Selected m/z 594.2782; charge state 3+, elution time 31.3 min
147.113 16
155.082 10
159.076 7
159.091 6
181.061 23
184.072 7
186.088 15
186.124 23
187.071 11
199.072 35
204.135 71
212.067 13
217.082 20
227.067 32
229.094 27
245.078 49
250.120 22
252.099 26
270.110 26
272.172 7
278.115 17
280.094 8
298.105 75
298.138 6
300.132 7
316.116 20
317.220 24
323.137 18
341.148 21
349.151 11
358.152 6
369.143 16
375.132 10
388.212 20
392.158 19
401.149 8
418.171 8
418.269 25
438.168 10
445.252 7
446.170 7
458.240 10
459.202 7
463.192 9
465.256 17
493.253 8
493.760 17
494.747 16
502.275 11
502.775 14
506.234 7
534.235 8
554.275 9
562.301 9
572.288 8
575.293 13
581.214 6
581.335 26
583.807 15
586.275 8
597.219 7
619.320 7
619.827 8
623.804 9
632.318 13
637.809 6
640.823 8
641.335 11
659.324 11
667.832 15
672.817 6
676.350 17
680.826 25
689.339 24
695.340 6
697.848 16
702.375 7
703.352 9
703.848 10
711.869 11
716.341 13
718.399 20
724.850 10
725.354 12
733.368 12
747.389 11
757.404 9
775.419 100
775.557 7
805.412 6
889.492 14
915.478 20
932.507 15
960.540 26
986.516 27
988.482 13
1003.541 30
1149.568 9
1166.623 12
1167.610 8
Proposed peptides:
* EDAANNYAR[Deamidated]GHYTIGK - 90%
Modified residues: citrullination on R9; Explained intensity: 61%; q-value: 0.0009; Measured neutral mass: 1779.813 Da; Residues whose order the peaks leave open: E1-D2
Peak labels:
147.113,y1
204.135,y2
317.220,y3
418.269,y4
581.335,y5
718.399,y6
775.419,y7
388.212,y7^2+
932.507,y8
1003.541,y9
502.275,y9^2+
583.807,y10^2+
640.823,y11^2+
697.848,y12^2+
733.368,y13^2+
245.078,b2
316.116,b3
186.124,y2-H2O
757.404,y7-H2O
915.478,y8-NH3
458.240,y8-NH3^2+
986.516,y9-NH3
493.760,y9-NH3^2+
1149.568,y10-NH3
575.293,y10-NH3^2+
632.318,y11-NH3^2+
689.339,y12-NH3^2+
724.850,y13-NH3^2+
227.067,b2-H2O
298.105,b3-H2O
369.143,b4-H2O
217.082,a2
159.076,int(DA-CO)
186.088,int(AN)
187.071,int(DA)
229.094,int(NN)
250.120,int(NY-CO)
278.115,int(NY)
300.132,int(ANN)
349.151,int(NYA)
358.152,int(GHY)
392.158,int(NNY)
459.202,int(GHYT)
502.775,y9^2+ 13C
725.354,y13-NH3^2+ 13C

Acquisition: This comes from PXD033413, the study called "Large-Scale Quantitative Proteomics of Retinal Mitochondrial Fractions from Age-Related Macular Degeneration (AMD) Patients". Biological source: Homo sapiens. Sample details: material: retinal pigment epithelium, organelle-enriched fraction; clinical group: early AMD (Minnesota Grading System stage 2). Digestion: trypsin. Mass spectrometer: Orbitrap Fusion Lumos.